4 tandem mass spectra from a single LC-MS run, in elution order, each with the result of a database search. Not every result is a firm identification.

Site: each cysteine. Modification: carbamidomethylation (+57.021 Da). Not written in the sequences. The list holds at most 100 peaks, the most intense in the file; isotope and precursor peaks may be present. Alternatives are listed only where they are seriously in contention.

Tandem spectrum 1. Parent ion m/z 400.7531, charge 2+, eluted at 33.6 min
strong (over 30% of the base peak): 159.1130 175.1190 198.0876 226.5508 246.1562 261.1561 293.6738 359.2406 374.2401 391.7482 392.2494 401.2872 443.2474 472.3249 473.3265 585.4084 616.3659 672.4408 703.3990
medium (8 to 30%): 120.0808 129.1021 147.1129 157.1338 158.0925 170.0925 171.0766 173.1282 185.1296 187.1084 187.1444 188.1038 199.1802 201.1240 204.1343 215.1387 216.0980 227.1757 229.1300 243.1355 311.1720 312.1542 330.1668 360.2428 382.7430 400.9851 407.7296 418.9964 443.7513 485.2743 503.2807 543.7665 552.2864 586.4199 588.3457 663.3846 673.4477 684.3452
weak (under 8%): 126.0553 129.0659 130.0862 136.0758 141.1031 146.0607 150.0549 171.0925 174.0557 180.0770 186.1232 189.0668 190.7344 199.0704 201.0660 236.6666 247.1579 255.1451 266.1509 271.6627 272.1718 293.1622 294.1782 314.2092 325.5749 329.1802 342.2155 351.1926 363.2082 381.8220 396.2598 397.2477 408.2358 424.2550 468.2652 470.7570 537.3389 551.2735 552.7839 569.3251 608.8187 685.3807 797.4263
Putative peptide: QSLLIAR
Confidence in the match: 0.95
Explained peaks: parent-H2O++ = 391.7482 | y3 = 359.2406 | y4 = 472.3249 | y1 = 175.1190 | y2 = 246.1562 | y5 = 585.4084 | b2-H2O = 198.0876 | parent-H2O++ 13C = 392.2494 | y4 13C = 473.3265 | y6 = 672.4408 | internal-LL-CO = 199.1802 | y2-NH3 = 229.1300 | internal-SL-CO = 173.1282 | y6 13C = 673.4477 | y3 13C = 360.2428 | internal-LL = 227.1757 | b3-H2O = 311.1720 | b2 = 216.0980 | internal-IA-CO = 157.1338 | internal-SL = 201.1240 | y1-NH3 = 158.0925 | a2 = 188.1038 | b3-NH3 = 312.1542 | internal-IA = 185.1296 | y3-NH3 = 342.2155 | b4-H2O = 424.2550 | b2-NH3 = 199.0704 | y4++ = 236.6666 | b3 = 329.1802 | b5-H2O = 537.3389 | y2 13C = 247.1579 | internal-SLL = 314.2092
Further peaks fit a co-eluting peptide: VSLELGGK/2 at m/z 401.74, with y1 = 147.1129 | b2 = 187.1084 | y2 = 204.1343 | y3 = 261.1561 | y4 = 374.2401 | y5 = 503.2807 | y6 = 616.3659 | y7 = 703.3990

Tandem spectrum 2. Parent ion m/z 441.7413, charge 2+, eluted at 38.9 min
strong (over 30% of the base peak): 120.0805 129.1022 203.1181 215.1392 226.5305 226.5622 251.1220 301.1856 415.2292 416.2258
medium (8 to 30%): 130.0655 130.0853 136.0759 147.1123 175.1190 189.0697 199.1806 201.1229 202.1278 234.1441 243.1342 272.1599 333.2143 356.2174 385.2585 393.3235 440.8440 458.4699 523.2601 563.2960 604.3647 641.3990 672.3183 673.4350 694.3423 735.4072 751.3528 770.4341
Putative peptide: FMSALVSK
Confidence in the match: 0.85
Could also be: other 0.15
Explained peaks: Imm-F = 120.0805 | y4-NH3++ = 215.1392 | a2 = 251.1220 | y1-H2O = 129.1022 | y2 = 234.1441 | y6 = 604.3647 | y1 = 147.1123 | y3 = 333.2143 | internal-SAL = 272.1599 | y1-NH3 = 130.0853 | y7 = 735.4072

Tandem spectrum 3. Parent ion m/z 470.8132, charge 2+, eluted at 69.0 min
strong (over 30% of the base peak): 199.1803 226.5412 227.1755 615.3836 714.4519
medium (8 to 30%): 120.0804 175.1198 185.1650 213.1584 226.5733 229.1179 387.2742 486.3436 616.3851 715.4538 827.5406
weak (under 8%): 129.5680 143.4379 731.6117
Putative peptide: LLVEVLVR
Confidence in the match: 0.98
Explained peaks: y6 = 714.4519 | a2 = 199.1803 | y5 = 615.3836 | b2 = 227.1755 | y6 13C = 715.4538 | y4 = 486.3436 | y7 = 827.5406 | y1 = 175.1198 | y5 13C = 616.3851 | internal-VE = 229.1179 | y3 = 387.2742

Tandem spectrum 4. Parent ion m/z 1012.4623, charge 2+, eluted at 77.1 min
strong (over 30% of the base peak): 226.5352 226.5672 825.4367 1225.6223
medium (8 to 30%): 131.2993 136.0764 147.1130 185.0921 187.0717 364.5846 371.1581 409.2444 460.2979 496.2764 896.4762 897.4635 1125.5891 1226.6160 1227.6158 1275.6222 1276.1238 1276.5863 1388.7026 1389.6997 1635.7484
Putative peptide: unidentified

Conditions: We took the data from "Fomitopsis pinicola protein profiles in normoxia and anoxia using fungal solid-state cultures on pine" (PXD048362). Biological source: Fomitopsis pinicola. The enzyme used for digestion was trypsin. The measurements were made on Orbitrap Exploris 480.